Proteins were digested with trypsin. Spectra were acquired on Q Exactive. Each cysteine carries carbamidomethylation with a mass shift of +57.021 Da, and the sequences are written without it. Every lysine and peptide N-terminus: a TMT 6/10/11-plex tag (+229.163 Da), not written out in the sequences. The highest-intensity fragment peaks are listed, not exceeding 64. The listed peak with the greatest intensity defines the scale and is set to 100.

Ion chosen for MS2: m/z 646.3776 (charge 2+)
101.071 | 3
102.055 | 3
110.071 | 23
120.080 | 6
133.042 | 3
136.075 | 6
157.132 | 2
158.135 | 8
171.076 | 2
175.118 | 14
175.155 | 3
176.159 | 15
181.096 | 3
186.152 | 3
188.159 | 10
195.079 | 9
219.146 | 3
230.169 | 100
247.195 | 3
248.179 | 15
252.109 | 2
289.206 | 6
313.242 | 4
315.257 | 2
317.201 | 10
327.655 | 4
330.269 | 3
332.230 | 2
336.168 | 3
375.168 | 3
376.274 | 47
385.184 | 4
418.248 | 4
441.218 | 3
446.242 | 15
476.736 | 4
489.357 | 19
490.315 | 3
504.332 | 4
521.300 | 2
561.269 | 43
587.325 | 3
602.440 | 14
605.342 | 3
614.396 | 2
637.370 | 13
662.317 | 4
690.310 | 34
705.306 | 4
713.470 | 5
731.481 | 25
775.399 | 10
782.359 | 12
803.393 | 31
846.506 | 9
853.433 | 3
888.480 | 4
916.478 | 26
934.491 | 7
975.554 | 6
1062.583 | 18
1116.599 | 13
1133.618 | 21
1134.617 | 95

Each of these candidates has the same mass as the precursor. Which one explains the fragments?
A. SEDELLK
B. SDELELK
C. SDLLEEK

It's A: SEDELLK.

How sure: near certain, 99%
Peak identities: 102.06 -> imm. E; 230.17 -> intact tag; 289.21 -> a1; 317.20 -> b1; 376.27 -> y1; 418.25 -> a2; 446.24 -> b2; 489.36 -> y2; 561.27 -> b3; 602.44 -> y3; 637.37 -> precursor-H2O^2+; 662.32 -> a4; 690.31 -> b4; 713.47 -> y4-H2O; 731.48 -> y4; 775.40 -> a5; 803.39 -> b5; 846.51 -> y5; 888.48 -> a6; 916.48 -> b6; 975.55 -> y6